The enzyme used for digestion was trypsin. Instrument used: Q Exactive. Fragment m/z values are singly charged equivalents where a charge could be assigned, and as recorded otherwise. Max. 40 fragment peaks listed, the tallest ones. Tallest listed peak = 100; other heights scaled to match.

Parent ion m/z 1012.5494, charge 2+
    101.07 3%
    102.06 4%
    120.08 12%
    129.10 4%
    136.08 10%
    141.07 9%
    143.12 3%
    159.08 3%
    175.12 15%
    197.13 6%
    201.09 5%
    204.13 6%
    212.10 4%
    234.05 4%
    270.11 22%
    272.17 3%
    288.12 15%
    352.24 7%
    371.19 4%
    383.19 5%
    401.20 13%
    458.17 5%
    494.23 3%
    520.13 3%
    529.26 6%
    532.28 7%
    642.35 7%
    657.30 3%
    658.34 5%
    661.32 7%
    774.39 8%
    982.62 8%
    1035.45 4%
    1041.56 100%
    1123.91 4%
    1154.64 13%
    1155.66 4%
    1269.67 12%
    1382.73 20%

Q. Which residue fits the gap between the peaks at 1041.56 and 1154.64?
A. A difference of 113.08 is observed; it matches leucine or isoleucine (L/I), residue mass 113.08.

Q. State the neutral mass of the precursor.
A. Multiplying (m/z − 1.00728) by 2 gives a neutral mass of 2023.084 Da.

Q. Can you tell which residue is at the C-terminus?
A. K (lysine).

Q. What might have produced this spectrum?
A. GTEIQILDLPGIIEGAAEGK
Probability correct: 99%

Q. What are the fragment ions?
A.
  1041.56 y(11)
  270.11 b(3)-H2O
  1382.73 y(14)
  288.12 b(3)
  401.20 b(4)
  1154.64 y(12)
  1269.67 y(13)
  141.07 b(2)-H2O
  774.39 y(8)
  661.32 y(7)
  642.35 b(6)
  532.28 y(6)
  204.13 y(2)
  529.26 b(5)
  201.09 internal AE
  383.19 b(4)-H2O
  371.19 internal EIQ
  129.10 y(1)-H2O
  102.06 Imm-E
  101.07 Imm-Q
  159.08 b(2)

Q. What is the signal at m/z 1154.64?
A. At m/z 1154.64 the ion is y(12), which denotes the last 12 residues (LPGIIEGAAEGK), charge 1+.

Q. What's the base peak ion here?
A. Peak m/z 1041.56 -> y(11): the last 11 residues (PGIIEGAAEGK), charge 1+.

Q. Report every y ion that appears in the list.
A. y2, y6, y7, y8, y11, y12, y13 and y14.

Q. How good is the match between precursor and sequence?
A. The deviation from the calculated m/z of 1012.5491 is +0.3 ppm.